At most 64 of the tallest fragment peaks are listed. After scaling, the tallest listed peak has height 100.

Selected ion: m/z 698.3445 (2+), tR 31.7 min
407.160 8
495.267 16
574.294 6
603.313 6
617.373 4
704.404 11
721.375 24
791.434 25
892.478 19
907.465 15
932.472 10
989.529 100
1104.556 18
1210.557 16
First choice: AGYDPTSSSLEIR
Estimated probability: 99%
Alternative assignments: none close
PTMs: none
Theoretical neutral mass: 1394.6678 Da
Matched intensity: 72%
Observed mass: 1394.674 Da
Stretches of unproven order: A1-Y3, S9-R13
Peak labels:
* 407.160 = b4
* 495.267 = y9 2+
* 617.373 = y5
* 704.404 = y6
* 791.434 = y7
* 892.478 = y8
* 989.529 = y9
* 1104.556 = y10

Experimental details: Derived from Arabidopsis thaliana. Recorded for this sample: strain: Col-0; time: 2.5 weeks growth; medium: soil, 16 hour photoperiod. Peptides were generated by digestion with trypsin. Measurements were performed with Q Exactive as the instrument.